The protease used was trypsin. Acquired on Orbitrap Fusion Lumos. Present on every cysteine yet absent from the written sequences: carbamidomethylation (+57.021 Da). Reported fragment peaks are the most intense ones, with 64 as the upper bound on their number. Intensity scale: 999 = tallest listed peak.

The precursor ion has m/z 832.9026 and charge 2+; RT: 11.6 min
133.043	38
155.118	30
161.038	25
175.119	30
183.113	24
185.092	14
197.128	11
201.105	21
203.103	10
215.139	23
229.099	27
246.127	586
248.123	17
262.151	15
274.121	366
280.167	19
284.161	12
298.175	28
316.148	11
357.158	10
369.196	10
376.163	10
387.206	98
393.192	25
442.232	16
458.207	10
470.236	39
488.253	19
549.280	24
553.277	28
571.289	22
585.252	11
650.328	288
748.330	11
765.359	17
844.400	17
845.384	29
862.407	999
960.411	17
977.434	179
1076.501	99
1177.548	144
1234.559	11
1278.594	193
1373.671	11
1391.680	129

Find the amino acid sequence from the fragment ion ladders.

A precursor at m/z 832.9026 with charge 2+ means a neutral mass of 1663.791 Da.

y series, read from the C-terminus, beginning at water plus a proton (19.018):
y1 175.119: +156.101 = R
y2 262.151: +87.032 = S
y3 393.192: +131.041 = M
y? 549.280: +156.088 = a gap consistent with R, or G + V
y? 650.328: +101.048 = T
y? 765.359: +115.031 = D
y? 862.407: +97.048 = P
y? 977.434: +115.027 = D
y? 1076.501: +99.067 = V
y? 1177.548: +101.047 = T
y? 1278.594: +101.046 = T
y? 1391.680: +113.086 = L/I
Mass difference, last y ion to MH+: 273.12 = a gap consistent with C(+57.02) + L/I, or S + W

Start at 1.007 (a proton) and follow the b series from the N-terminus:
b2 274.121: +273.114 = a gap consistent with C(+57.02) + L/I, or S + W
b3 387.206: +113.085 = L/I
b4 488.253: +101.047 = T

These singly charged ions give only part of the sequence: <gap 273.114>LTTVDPDT<gap 156.088>MSR. L is written for L/I.

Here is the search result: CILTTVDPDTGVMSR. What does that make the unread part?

C[Carbamidomethyl]I accounts for the 273.114 gap (calc. 273.115).
GV accounts for the 156.088 gap (calc. 156.090).
Calculated mass 1663.791 Da; observed 1663.791 Da.

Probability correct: 0.99
What each peak is: [(175.119, "y1"), (262.151, "y2"), (393.192, "y3"), (549.280, "y5"), (650.328, "y6"), (765.359, "y7"), (862.407, "y8"), (977.434, "y9"), (1076.501, "y10"), (1177.548, "y11"), (1278.594, "y12"), (1391.680, "y13"), (274.121, "b2"), (387.206, "b3"), (488.253, "b4"), (376.163, "y3-NH3"), (748.330, "y7-NH3"), (844.400, "y8-H2O"), (845.384, "y8-NH3"), (960.411, "y9-NH3"), (1373.671, "y13-H2O"), (369.196, "b3-H2O"), (571.289, "b5-H2O"), (133.043, "a1"), (246.127, "a2"), (185.092, "internal TT-H2O"), (197.128, "internal LT-H2O"), (203.103, "internal TT"), (215.139, "internal LT"), (316.148, "internal TVD")]